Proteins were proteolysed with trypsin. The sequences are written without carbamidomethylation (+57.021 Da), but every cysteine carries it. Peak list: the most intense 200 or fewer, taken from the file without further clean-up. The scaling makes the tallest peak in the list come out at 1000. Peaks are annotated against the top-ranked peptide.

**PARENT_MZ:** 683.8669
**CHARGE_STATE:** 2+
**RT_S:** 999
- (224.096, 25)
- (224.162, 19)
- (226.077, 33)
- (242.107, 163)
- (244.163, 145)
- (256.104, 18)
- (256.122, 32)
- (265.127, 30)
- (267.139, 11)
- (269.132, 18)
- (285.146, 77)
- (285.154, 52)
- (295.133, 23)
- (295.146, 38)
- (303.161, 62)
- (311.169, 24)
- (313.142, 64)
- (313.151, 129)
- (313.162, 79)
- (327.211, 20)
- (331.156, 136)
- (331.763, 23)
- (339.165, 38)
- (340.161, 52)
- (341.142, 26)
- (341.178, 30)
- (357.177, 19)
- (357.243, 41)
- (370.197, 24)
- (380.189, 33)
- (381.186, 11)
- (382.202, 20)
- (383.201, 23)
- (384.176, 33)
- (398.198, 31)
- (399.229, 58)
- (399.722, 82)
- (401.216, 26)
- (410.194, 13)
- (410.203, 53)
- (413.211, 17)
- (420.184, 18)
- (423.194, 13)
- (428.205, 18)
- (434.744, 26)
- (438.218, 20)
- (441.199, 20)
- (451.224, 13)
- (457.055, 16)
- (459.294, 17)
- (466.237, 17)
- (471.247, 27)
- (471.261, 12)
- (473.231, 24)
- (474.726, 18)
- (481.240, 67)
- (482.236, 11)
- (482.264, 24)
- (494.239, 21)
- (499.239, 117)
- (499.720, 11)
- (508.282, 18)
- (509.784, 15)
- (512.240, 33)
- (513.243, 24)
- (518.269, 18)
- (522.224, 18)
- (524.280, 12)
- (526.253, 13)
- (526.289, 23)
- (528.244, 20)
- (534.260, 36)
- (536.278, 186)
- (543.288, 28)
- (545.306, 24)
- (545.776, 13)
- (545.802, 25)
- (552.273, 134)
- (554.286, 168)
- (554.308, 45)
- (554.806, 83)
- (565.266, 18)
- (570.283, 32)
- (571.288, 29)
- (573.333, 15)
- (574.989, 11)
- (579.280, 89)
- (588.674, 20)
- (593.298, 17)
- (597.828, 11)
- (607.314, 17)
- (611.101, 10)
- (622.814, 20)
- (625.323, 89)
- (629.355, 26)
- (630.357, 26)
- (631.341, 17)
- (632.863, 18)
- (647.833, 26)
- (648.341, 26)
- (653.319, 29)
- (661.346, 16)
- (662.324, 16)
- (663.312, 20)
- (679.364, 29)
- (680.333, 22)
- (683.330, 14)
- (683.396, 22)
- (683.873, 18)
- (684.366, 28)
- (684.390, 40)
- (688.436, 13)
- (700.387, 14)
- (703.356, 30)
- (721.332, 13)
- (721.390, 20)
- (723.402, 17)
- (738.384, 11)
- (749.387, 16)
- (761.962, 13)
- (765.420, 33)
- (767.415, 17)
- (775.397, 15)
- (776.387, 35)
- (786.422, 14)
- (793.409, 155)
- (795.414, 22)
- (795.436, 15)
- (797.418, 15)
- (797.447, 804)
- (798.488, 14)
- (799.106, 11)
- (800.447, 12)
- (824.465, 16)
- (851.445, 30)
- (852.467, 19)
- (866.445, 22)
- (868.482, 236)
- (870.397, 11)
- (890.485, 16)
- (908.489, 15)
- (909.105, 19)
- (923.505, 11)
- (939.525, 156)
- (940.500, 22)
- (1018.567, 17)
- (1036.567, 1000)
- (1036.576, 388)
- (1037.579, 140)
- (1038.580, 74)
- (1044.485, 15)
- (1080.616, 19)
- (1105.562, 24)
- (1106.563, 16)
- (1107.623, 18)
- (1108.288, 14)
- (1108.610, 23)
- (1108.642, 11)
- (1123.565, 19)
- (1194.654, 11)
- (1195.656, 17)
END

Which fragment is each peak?
244.163	y2
357.243	y3
629.355	y6
700.387	y7
797.447	y8
399.229	y8++
868.482	y9
434.744	y9++
939.525	y10
1036.576	y11
1107.623	y12
554.308	y12++
1194.654	y13
597.828	y13++
648.341	y14++
331.156	b4
428.205	b5
499.239	b6
570.283	b7
738.384	b9
795.414	b10
1123.565	b13
851.445	y9-NH3
1018.567	y11-H2O
509.784	y11-H2O++
545.306	y12-H2O++
545.802	y12-NH3++
242.107	b3-H2O
313.151	b4-H2O
410.203	b5-H2O
481.240	b6-H2O
552.273	b7-H2O
1105.562	b13-H2O
311.169	internal APAA
340.161	internal PAGN
554.286	internal PAGNTI
1037.579	y11 isotope
1038.580	y11 2nd isotope
1106.563	b13-H2O isotope

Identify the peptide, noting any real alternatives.
ATSAPAAPAGNTIPK, 0.99

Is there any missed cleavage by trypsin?
Count: 0.